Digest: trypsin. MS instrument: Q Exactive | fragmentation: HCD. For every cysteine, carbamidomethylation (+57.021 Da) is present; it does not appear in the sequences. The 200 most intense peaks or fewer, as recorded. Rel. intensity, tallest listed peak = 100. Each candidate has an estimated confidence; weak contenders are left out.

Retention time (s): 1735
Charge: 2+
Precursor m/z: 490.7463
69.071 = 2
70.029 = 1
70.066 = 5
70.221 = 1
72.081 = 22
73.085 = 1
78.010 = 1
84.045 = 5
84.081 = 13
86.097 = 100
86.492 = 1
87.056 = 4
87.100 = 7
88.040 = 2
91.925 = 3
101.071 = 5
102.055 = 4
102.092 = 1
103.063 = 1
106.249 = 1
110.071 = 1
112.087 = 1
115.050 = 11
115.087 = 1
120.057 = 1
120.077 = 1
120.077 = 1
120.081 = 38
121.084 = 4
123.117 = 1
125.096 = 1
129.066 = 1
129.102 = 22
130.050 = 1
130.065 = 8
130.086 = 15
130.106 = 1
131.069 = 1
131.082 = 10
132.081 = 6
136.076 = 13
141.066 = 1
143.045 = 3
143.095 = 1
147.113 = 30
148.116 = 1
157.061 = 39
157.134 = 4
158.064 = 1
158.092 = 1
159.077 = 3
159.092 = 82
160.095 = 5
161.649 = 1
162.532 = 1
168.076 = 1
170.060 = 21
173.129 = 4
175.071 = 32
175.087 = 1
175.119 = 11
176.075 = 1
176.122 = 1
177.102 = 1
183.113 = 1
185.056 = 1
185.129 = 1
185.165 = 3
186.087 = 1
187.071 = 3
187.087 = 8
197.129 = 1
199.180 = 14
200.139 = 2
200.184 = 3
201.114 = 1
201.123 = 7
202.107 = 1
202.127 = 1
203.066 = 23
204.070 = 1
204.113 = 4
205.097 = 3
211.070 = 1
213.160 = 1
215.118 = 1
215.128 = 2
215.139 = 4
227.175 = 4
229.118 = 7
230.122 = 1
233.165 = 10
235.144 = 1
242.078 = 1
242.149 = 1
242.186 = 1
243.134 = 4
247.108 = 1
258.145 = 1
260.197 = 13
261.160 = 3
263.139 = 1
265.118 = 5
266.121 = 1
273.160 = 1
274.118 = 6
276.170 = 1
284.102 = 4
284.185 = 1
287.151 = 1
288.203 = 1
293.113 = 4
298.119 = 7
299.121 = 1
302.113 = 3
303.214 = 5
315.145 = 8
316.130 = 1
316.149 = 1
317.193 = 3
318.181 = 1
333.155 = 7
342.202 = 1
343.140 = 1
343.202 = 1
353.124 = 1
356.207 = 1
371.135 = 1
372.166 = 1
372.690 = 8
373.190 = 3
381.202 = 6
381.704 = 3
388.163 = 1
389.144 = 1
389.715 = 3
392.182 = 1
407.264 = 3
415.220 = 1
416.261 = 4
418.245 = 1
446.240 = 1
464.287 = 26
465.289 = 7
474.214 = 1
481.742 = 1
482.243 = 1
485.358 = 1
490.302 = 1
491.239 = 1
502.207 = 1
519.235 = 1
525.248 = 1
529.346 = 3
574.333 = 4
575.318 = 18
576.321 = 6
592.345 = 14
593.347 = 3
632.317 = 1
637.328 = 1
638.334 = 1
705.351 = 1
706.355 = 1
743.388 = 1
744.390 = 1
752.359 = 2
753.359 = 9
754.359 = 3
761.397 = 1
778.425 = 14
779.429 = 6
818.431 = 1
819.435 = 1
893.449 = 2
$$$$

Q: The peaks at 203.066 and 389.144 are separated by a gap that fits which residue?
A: A residue mass of 186.079, that of tryptophan (W), matches the observed gap of 186.078.

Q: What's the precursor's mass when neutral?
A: 979.478 Da, the result of (m/z minus 1.00728) times 2.

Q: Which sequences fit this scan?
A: SDWQGFLK
Assignment confidence: high, 99%

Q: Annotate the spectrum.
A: y1+ 147.113 | y2+ 260.197 | y3+ 407.264 | y4+ 464.287 | y5+ 592.345 | y6+ 778.425 | y6++ 389.715 | y7+ 893.449 | b2+ 203.066 | b3+ 389.144 | y1-H2O+ 129.102 | y1-NH3+ 130.086 | y2-H2O+ 242.186 | y5-NH3+ 575.318 | y6-NH3+ 761.397 | y6-NH3++ 381.202 | b2-H2O+ 185.056 | b3-H2O+ 371.135 | a2+ 175.071 | parent-H2O++ 481.742 | int. QG-CO 158.092 | int. GF-CO 177.102 | int. QG 186.087 | int. GF 205.097 | int. FL-CO 233.165 | int. FL 261.160 | int. DW-CO 274.118 | int. WQ-CO 287.151 | int. DW 302.113 | int. WQ 315.145 | int. GFL 318.181 | int. QGF 333.155 | int. WQG 372.166 | int. QGFL 446.240 | int. WQGF 519.235 | imm(Q-NH3) 84.045 | imm(K-NH3) 84.081 | imm(L/I) 86.097 | imm(D) 88.040 | imm(Q) 101.071 | imm(F) 120.081 | imm(W) 159.092 | imm(L/I) 13C 87.100 | imm(F) 13C 121.084 | y1+ 13C 148.116 | imm(W) 13C 160.095 | a2+ 13C 176.075 | b2+ 13C 204.070 | int. WQ 13C 316.149 | y6-NH3++ 13C 381.704 | y4+ 13C 465.289 | parent-H2O++ 13C 482.243 | y5-NH3+ 13C 576.321 | y5+ 13C 593.347 | y6+ 13C 779.429